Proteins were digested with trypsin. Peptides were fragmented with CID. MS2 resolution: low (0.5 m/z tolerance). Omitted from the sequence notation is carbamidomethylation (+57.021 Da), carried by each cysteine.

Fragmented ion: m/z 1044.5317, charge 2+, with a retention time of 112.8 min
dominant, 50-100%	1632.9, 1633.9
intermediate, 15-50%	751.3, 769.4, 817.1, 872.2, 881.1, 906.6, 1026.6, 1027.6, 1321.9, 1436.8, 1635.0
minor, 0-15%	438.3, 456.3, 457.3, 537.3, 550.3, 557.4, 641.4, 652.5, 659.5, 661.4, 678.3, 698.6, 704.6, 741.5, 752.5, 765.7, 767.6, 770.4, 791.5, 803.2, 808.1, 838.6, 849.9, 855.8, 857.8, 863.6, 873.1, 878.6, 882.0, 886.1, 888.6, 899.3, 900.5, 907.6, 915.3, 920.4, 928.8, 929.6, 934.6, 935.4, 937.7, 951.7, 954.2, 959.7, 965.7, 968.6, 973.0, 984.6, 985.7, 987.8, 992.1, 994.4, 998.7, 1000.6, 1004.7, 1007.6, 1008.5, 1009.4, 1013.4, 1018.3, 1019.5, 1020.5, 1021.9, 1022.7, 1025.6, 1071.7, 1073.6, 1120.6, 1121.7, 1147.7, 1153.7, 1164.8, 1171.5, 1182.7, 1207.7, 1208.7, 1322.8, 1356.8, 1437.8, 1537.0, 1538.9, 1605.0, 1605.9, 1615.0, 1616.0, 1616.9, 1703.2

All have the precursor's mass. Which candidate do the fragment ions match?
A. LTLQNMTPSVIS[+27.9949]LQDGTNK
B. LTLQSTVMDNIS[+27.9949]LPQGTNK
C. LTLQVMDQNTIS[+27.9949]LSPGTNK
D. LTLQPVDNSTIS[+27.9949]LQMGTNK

D - LTLQPVDNSTIS[+27.9949]LQMGTNK. Counting the matched b and y ions gives 7 for A, 9 for B, 8 for C and 21 for D.

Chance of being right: 90%
Ions assigned:
y5: 550.3
y6: 678.3
y7: 791.5
y8: 906.6
y9: 1019.5
y10: 1120.6
y11: 1207.7
y12: 1321.9
y13: 1436.8
y15: 1632.9
y15^2: 817.1
y16^2: 881.1
y17^2: 937.7
b4: 456.3
b6: 652.5
b7: 767.6
b9: 968.6
b11: 1182.7
b14: 1538.9
y8-H2O: 888.6
y15-NH3: 1616.0
y15-H2O^2: 808.1
y16-H2O^2: 872.2
b4-H2O: 438.3
b8-H2O: 863.6
b11-H2O: 1164.8
b4 M+1: 457.3
y8 M+1: 907.6
y9 M+1: 1020.5
y10 M+1: 1121.7
y11 M+1: 1208.7
y12 M+1: 1322.8
y13 M+1: 1437.8
y15-NH3 M+1: 1616.9
y15 M+1: 1633.9